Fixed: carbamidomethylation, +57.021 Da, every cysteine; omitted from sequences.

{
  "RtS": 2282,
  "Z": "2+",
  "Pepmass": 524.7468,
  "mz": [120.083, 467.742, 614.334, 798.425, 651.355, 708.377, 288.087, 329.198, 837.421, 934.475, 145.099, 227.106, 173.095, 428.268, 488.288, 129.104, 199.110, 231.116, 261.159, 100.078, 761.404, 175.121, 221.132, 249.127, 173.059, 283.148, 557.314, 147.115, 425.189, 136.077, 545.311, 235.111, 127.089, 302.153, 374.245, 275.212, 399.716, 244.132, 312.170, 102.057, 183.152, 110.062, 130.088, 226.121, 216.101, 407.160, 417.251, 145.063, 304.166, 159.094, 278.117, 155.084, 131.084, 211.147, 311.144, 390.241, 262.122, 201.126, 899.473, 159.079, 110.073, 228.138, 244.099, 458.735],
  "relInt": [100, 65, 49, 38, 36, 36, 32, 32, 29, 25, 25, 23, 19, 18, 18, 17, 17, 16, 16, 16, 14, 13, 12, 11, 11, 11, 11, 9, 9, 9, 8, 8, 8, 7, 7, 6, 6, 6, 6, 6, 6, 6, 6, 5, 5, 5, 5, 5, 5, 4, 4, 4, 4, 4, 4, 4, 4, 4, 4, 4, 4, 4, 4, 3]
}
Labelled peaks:
y1 +R 175.121
y3 +PG 329.198
y4 +V 428.268
y5 +E 557.314
y6 +G 614.334
y7 +F 761.404
b2 +DG 173.059
b3 +D 288.087
y3-NH3 312.170
a2 145.063
imm. E 102.057
imm. F 120.083
First choice: DGDFGEVPGR - confident, 99%
Modifications: none | Elemental formula: C44H65N13O17 | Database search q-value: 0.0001 | Measured neutral mass: 1047.479 Da | Order not shown by the fragments: D1-G2, P8-G9
Likely also present: IPEYQIER/2 at m/z 524.28, with b2 211.147, y2 304.166, y3 417.251, y4 545.311, y5 708.377, y6 837.421, y7 934.475

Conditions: Conditions of this sample: material: bacterial cells; medium: meat simulation medium; time: exponential growth phase. The enzyme used for digestion was trypsin. Acquisition details: instrument Q Exactive HF-X, fragmentation HCD.